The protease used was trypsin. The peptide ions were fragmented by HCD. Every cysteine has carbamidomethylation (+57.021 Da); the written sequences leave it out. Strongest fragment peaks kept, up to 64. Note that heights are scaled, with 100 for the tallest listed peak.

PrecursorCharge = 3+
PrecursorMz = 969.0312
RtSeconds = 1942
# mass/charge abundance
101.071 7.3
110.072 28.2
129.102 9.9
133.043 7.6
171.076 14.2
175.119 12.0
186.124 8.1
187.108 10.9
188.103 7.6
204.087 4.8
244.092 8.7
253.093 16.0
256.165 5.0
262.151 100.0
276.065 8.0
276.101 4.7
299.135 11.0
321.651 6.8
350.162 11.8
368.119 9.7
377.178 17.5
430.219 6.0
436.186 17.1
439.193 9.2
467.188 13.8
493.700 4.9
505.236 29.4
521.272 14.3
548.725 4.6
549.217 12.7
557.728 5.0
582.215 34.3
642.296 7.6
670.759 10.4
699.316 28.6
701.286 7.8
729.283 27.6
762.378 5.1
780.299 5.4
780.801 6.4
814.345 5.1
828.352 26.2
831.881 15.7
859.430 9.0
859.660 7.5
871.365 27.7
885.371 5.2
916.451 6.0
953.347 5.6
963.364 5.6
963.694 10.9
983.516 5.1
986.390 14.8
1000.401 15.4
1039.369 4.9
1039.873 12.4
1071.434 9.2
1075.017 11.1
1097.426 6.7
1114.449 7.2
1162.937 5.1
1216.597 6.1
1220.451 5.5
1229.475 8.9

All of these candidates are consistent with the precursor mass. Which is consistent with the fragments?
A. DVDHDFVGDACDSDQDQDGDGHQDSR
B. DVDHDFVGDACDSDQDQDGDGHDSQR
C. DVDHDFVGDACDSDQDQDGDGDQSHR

(A)
Matching b and y ions: 26 for A, 24 for B and 23 for C.

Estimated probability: 99%
Matched peaks: 101.071 [imm(Q)], 110.072 [imm(H)], 133.043 [imm(C(cam))], 175.119 [y1], 187.108 [a2], 244.092 [int. DQ], 253.093 [int. DH], 262.151 [y2], 276.065 [int. CD], 321.651 [y5^2], 350.162 [y6^2], 368.119 [int. DHD], 377.178 [y3], 436.186 [y8^2], 439.193 [a4], 467.188 [b4], 493.700 [y9^2], 505.236 [y4], 548.725 [y10-H2O^2], 549.217 [y10-NH3^2], 557.728 [y10^2], 582.215 [b5], 642.296 [y5], 670.759 [y12-NH3^2], 699.316 [y6], 701.286 [a6], 729.283 [b6], 780.299 [y14^2], 780.801 [y14^2+i], 814.345 [y7], 828.352 [b7], 871.365 [y8], 885.371 [b8], 953.347 [y17^2], 963.364 [p-NH3^3], 963.694 [p-NH3^3+i], 986.390 [y9], 1000.401 [b9], 1039.369 [y19^2], 1071.434 [b10], 1097.426 [y10-NH3], 1114.449 [y10], 1229.475 [y11]